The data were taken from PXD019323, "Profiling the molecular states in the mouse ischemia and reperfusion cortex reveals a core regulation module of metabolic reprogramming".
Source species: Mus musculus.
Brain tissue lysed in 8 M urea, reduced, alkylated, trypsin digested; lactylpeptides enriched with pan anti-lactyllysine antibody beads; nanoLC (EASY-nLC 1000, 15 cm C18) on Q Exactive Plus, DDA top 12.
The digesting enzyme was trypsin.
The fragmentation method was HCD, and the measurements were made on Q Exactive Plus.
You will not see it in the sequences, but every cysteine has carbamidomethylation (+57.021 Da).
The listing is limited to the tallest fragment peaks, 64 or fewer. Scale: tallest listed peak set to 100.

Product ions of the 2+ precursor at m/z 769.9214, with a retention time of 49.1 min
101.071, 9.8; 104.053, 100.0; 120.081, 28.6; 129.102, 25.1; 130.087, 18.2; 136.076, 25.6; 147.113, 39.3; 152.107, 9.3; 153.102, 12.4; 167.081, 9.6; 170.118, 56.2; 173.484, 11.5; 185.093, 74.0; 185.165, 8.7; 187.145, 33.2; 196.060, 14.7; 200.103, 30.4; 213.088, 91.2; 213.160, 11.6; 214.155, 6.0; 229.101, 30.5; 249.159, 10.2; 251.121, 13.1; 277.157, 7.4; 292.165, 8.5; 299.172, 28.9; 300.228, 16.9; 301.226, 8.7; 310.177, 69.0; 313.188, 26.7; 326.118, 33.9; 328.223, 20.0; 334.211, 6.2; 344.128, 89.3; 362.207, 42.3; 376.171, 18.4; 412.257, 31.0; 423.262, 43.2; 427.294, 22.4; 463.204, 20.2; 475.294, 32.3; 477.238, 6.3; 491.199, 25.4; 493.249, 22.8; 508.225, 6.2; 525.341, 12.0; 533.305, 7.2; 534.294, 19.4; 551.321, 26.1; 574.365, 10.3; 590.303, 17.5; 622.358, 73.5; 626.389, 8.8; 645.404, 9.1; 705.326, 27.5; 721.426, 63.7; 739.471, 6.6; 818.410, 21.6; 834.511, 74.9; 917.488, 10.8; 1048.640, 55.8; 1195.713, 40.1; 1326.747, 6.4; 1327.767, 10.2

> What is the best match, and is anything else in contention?
1. DPMFK[hydroxyisobutyryl]LVAQLYK 90%

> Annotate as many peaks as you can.
Imm-M: 104.053
b2: 213.088
b3: 344.128
y7: 834.511
a2: 185.093
y5: 622.358
y2: 310.177
y6: 721.426
y8: 1048.640
y3: 423.262
internal FK[hydroxyisobutyryl]: 362.207
y9: 1195.713
y1: 147.113
b3-18: 326.118
internal FK[hydroxyisobutyryl]L: 475.294
internal LVAQ: 412.257
internal PM: 229.101
internal AQ: 200.103
internal VAQ: 299.172
Imm-F: 120.081
b5: 705.326
internal AQL: 313.188
y4: 551.321
Imm-Y: 136.076
b4: 491.199
y1-18: 129.102
internal MFK[hydroxyisobutyryl]: 493.249
internal K[hydroxyisobutyryl]LV: 427.294
b6: 818.410
a4: 463.204
internal K[hydroxyisobutyryl]L: 328.223
y4-17: 534.294
internal PMF: 376.171
y1-17: 130.087
internal PMFK[hydroxyisobutyryl]: 590.303
internal K[hydroxyisobutyryl]L-28: 300.228
internal LV: 213.160
b7: 917.488
internal FK[hydroxyisobutyryl]LV: 574.365
internal LY-28: 249.159
Imm-Q: 101.071
internal LV-28: 185.165
y2-18: 292.165
internal LY: 277.157
y10: 1326.747
internal FK[hydroxyisobutyryl]-28: 334.211

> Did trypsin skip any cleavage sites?
Missed sites: 0.

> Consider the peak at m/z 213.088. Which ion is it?
m/z 213.088: b2, the first 2 residues (DP), charge 1+.

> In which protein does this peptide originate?
Citrate synthase, mitochondrial (Cs, Q9CZU6), residues 371 to 382.

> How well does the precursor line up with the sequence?
The calculated m/z equals 769.9180; accordingly, the error equals +4.4 ppm.